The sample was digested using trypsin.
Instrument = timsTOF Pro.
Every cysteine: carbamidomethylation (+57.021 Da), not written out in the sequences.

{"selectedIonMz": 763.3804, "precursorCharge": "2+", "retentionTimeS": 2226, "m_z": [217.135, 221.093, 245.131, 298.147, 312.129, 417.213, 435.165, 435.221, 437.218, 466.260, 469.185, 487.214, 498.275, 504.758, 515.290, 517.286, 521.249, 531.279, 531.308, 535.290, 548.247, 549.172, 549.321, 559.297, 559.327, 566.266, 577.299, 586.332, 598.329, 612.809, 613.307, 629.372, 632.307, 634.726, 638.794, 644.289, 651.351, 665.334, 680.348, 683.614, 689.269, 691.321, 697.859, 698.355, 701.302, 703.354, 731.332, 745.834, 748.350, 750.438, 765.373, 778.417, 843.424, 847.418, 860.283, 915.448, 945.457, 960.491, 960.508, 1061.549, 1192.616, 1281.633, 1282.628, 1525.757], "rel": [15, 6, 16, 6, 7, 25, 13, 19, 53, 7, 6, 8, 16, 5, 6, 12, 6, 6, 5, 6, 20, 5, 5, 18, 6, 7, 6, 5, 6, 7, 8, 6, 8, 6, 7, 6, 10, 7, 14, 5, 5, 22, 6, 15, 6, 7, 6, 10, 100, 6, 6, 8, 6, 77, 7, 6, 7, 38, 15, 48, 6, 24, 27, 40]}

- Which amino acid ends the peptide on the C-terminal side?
  K (lysine).

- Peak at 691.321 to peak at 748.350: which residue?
  The gap is 57.029, which matches glycine (G), residue mass 57.021.

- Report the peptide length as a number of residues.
  Peptide length = 14 residues.

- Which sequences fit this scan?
  MIGYTLVGSNDLDK (prob. 0.99)

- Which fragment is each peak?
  [(217.135, "a2"), (221.093, "GY internal"), (245.131, "b2"), (435.221, "IGYT internal"), (531.279, "y10++"), (548.247, "b5-H2O"), (566.266, "b5"), (612.809, "y11++"), (613.307, "y11++ isotope"), (691.321, "y6"), (697.859, "y13++"), (748.350, "y7"), (778.417, "b7"), (847.418, "y8"), (960.508, "y9"), (1061.549, "y10"), (1281.633, "y12"), (1282.628, "y12 isotope"), (1525.757, "precursor")]

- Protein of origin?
  Glyoxalase family protein (CCNA_01038, A0A0H3C765), residues 1 to 14.

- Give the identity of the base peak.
  The signal at m/z 748.350 is annotated y7: the last 7 residues (GSNDLDK), charge 1+.

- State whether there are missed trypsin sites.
  The peptide contains none.

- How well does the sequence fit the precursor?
  The calculated value is m/z 763.3820, and the resulting error is -2.1 ppm.